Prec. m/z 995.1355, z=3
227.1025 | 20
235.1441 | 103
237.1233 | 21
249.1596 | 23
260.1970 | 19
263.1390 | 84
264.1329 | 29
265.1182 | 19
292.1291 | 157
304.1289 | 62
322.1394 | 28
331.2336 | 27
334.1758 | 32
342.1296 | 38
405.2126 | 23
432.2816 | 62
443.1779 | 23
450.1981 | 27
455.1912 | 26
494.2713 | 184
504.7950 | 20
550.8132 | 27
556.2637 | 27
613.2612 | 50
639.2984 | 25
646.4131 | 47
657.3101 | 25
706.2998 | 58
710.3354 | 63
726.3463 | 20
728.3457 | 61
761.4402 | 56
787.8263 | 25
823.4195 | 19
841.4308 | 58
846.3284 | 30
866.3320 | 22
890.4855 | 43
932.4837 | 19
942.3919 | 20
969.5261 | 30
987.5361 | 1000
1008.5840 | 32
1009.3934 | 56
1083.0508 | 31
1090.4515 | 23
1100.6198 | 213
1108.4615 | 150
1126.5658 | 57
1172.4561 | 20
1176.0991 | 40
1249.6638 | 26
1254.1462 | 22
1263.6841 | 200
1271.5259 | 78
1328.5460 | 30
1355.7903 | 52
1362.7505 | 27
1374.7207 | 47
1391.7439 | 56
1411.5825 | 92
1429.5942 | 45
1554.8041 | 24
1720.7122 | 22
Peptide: none found
Neutral mass: 2982.385 Da

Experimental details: The material is from Synechocystis sp. PCC 6803 substr. GT-I. Proteins were subjected to digestion with trypsin. Data were collected with HCD fragmentation on Q Exactive HF.